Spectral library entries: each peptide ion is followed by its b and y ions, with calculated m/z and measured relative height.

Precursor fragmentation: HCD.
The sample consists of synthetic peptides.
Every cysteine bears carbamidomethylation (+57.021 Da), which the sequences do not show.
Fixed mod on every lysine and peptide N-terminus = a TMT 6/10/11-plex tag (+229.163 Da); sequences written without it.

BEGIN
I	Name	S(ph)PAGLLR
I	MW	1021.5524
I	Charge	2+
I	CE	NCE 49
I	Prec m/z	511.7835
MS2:
[175.119, 100.0] <y1>
[288.203, 10.0] <y2>
[397.169, 20.0] <b1>
[401.287, 3.0] <y3>
[458.309, 11.0] <y4>
[529.346, 18.0] <y5>
[565.258, 4.0] <b3>
[622.280, 12.0] <b4>
[626.398, 33.0] <y6>
[735.364, 1.0] <b5>
END

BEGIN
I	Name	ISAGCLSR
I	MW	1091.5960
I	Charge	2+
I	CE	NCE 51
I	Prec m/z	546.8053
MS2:
[175.119, 100.0] <y1>
[262.151, 8.0] <y2>
[343.254, 33.0] <b1>
[375.235, 7.0] <y3>
[430.286, 35.0] <b2>
[501.323, 32.0] <b3>
[558.345, 50.0] <b4>
[592.287, 4.0] <y5>
[663.324, 5.0] <y6>
[718.376, 12.0] <b5>
[750.356, 8.0] <y7>
END

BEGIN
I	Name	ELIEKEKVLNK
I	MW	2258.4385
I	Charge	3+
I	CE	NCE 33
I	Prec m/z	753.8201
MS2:
[359.213, 91.8] <b1>
[376.276, 81.6] <y1>
[472.297, 63.3] <b2>
[490.319, 61.2] <y2>
[530.368, 83.7] <y5++>
[536.344, 18.4] <b5++>
[585.381, 38.8] <b3>
[594.889, 24.5] <y6++>
[600.866, 38.8] <b6++>
[603.403, 75.5] <y3>
[702.471, 93.9] <y4>
[714.424, 55.1] <b4>
[773.518, 97.9] <y7++>
[779.495, 100.0] <b7++>
[829.029, 77.5] <b8++>
[838.040, 57.1] <y8++>
[885.571, 46.9] <b9++>
[894.582, 55.1] <y9++>
[942.592, 40.8] <b10++>
[951.124, 73.5] <y10++>
[1059.729, 16.3] <y5>
[1071.681, 8.2] <b5>
[1188.772, 8.2] <y6>
[1200.724, 18.4] <b6>
END

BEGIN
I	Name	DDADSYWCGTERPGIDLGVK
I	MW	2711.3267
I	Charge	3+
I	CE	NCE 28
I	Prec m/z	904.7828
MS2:
[345.197, 19.0] <b1>
[376.276, 29.0] <y1>
[460.224, 47.0] <b2>
[475.344, 5.0] <y2>
[514.321, 17.0] <y8++>
[531.261, 7.0] <b3>
[532.366, 10.0] <y3>
[592.372, 31.0] <y9++>
[645.450, 86.0] <y4>
[646.288, 67.0] <b4>
[735.927, 9.0] <y12++>
[760.477, 10.0] <y5>
[815.943, 8.0] <y13++>
[843.357, 48.0] <b12++>
[896.383, 21.0] <b6>
[908.982, 21.0] <y14++>
[1027.635, 34.0] <y8>
[1034.030, 100.0] <y16++>
[1082.463, 9.0] <b7>
[1091.544, 12.0] <y17++>
[1127.062, 30.0] <y18++>
[1169.036, 12.0] <b19++>
[1184.576, 11.0] <y19++>
END

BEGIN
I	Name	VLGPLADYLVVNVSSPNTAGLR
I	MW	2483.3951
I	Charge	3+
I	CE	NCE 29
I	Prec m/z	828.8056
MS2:
[175.119, 8.0] <y1>
[288.203, 3.0] <y2>
[329.239, 5.0] <b1>
[345.224, 5.0] <y3>
[416.262, 3.0] <y4>
[442.323, 7.0] <b2>
[499.344, 7.0] <b3>
[631.352, 2.0] <y6>
[709.481, 9.0] <b5>
[728.405, 38.0] <y7>
[780.518, 10.0] <b6>
[815.437, 33.0] <y8>
[895.545, 83.0] <b7>
[902.469, 100.0] <y9>
[1001.537, 25.0] <y10>
[1058.608, 49.0] <b8>
[1115.580, 51.0] <y11>
[1171.692, 36.0] <b9>
[1214.649, 32.0] <y12>
[1270.761, 16.0] <b10>
[1313.717, 12.0] <y13>
[1369.829, 7.0] <b11>
[1426.801, 3.0] <y14>
END